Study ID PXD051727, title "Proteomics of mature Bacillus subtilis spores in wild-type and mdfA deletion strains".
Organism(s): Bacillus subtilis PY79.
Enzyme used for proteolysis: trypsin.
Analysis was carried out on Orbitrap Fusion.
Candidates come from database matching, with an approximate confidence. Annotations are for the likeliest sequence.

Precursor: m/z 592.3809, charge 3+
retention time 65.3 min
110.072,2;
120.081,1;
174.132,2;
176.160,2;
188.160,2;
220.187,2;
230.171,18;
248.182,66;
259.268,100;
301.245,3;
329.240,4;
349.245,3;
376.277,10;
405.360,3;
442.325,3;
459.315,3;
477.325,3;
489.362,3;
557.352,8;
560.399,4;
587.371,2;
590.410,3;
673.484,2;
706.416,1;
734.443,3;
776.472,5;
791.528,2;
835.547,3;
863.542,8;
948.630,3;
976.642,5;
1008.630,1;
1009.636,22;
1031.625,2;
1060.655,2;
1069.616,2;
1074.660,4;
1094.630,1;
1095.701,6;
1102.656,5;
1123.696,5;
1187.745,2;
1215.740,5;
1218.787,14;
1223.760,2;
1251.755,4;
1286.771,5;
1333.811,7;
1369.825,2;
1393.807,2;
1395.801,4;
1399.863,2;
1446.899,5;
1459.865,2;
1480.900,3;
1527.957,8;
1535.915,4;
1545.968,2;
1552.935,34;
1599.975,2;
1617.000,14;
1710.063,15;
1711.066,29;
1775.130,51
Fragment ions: 376.277 y(1) | 489.362 y(2) | 560.399 y(3) | 673.484 y(4) | 1102.656 b(6) | 1215.740 b(7) | 1286.771 b(8) | 1399.863 b(9) | 1074.660 a(6) | 1187.745 a(7) | 1775.130 prec | 230.171 whole tag
Top hit: (+229.16)-SEGLK(+229.16)Q(+0.98)LALK(+229.16) [low]
Measured neutral mass: 1774.121 Da